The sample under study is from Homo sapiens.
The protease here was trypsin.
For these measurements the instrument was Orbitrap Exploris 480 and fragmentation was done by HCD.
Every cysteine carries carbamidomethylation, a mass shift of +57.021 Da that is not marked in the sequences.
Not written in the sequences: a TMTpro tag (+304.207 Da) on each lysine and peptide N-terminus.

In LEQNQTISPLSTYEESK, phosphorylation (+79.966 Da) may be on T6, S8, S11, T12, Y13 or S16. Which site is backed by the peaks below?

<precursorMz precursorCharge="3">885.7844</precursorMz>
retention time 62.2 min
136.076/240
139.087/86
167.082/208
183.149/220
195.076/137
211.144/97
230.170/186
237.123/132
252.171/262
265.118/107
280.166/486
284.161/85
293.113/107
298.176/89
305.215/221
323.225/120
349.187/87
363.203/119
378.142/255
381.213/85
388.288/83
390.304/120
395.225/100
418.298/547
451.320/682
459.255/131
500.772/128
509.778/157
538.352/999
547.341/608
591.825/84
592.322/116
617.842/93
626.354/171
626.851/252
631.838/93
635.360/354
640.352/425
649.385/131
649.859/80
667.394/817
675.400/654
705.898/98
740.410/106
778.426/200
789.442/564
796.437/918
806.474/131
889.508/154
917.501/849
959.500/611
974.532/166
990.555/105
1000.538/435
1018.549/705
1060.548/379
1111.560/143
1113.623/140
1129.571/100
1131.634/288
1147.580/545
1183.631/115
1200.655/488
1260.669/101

Answer: S8 (LEQNQTIS(ph)PLSTYEESK). Supporting ion data: b6 at 1018.549 and b7 at 1131.634. Fit: S8, not T6. Putting the modification on S8 matches y7 at 1147.580 and y8 at 1260.669; putting it on S11 does not. The signal assigned to y6 at 1060.548, y7 at 1147.580 and y8 at 1260.669 is compatible with S8 and not with T12.

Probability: 99%
Peak identities: 451.320 = y1, 538.352 = y2, 667.394 = y3, 796.437 = y4, 959.500 = y5, 1060.548 = y6, 1147.580 = y7, 1260.669 = y8, 418.298 = b1, 547.341 = b2, 675.400 = b3, 789.442 = b4, 917.501 = b5, 1018.549 = b6, 1131.634 = b7, 649.385 = y3-18, 778.426 = y4-18, 1129.571 = y7-18, 1000.538 = b6-18, 1113.623 = b7-18, 1200.655 = b8-98, 390.304 = a1, 889.508 = a5, 990.555 = a6, 183.149 = internal PL-28, 211.144 = internal PL, 237.123 = internal TY-28, 265.118 = internal TY, 280.166 = internal PLS-18, 293.113 = internal YE, 298.176 = internal PLS, 378.142 = internal IS(ph)P, 136.076 = immonium Y, 305.215 = tag ion